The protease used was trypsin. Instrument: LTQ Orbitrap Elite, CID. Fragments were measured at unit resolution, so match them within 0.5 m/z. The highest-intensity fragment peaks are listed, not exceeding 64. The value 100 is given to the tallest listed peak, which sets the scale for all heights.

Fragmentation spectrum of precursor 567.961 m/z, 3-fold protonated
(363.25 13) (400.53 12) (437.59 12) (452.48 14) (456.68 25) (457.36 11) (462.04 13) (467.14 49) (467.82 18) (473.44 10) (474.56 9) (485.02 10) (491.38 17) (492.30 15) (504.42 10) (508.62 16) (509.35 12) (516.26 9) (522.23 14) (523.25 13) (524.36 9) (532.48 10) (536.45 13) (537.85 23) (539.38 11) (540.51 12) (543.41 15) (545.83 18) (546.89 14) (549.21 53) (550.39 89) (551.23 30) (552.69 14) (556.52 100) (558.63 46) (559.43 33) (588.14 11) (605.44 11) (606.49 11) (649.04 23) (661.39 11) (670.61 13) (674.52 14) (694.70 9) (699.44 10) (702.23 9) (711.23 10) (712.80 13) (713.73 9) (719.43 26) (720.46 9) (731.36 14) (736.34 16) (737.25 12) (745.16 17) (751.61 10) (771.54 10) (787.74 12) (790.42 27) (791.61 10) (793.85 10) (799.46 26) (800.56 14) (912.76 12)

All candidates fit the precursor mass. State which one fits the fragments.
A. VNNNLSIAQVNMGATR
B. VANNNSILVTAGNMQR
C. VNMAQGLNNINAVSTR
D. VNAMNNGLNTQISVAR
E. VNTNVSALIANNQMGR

Choice E (VNTNVSALIANNQMGR). A count of matched b and y ions gives 3 for A, 2 for B, 5 for C, 2 for D and 12 for E.

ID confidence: 0.99
Fragment ions: 363.25 is y(3), 491.38 is y(4), 605.44 is y(5), 719.43 is y(6), 790.42 is y(7), 452.48 is y(8) 2+, 694.70 is y(13) 2+, 745.16 is y(14) 2+, 799.46 is b(8), 400.53 is b(8) 2+, 549.21 is b(11) 2+, 670.61 is b(13) 2+, 720.46 is y(6) iso1, 791.61 is y(7) iso1, 800.56 is b(8) iso1